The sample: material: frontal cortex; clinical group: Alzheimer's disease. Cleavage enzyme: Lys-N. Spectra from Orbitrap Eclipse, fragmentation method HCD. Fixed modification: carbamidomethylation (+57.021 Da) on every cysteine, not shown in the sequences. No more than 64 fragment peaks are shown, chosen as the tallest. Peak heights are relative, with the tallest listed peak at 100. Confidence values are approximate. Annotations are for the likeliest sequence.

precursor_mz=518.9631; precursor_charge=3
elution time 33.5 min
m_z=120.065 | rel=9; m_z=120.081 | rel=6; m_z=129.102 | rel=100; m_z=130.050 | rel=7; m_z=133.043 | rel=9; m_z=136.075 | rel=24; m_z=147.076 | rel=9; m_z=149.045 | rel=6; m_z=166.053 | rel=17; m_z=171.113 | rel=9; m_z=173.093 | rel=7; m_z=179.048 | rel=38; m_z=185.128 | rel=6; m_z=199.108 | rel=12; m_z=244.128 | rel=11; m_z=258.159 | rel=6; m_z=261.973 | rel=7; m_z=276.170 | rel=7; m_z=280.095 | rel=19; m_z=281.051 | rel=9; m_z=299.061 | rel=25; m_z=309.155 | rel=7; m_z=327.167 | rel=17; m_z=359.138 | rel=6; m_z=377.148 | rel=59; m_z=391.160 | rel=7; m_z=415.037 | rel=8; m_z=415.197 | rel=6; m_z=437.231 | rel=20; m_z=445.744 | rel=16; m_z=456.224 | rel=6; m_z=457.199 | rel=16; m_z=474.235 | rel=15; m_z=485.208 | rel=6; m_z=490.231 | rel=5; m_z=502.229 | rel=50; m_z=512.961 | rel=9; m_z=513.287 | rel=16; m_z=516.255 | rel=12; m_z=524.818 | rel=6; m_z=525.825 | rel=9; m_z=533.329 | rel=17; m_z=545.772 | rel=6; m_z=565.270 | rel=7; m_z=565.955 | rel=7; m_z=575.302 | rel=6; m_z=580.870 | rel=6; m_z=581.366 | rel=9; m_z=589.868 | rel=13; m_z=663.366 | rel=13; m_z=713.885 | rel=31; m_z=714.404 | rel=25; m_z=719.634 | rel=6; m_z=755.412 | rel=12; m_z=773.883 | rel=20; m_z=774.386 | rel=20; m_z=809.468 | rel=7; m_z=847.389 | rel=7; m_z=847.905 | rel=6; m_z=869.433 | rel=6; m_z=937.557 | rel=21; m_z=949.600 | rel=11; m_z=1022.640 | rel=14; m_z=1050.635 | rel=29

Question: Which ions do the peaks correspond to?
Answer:
- 179.048: y1+
- 280.095: y2+
- 377.148: y3+
- 490.231: y4+
- 663.366: y12++
- 713.885: y13++
- 937.557: b9+
- 533.329: b10++
- 589.868: b11++
- 359.138: y3-H2O+
- 524.818: b10-NH3++
- 580.870: b11-H2O++
- 512.961: prec-H2O+++
- 513.287: prec-NH3+++
- 133.043: C(cam) immonium

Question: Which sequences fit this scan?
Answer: KTQARPVGVKIPTC - 0.99

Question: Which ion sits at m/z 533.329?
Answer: The signal at m/z 533.329 is annotated b10++: the first 10 residues (KTQARPVGVK), charge 2+.

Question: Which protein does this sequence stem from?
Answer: Activator of 90 kDa heat shock protein ATPase homolog 1 (AHSA1, O95433), residues 194 to 207.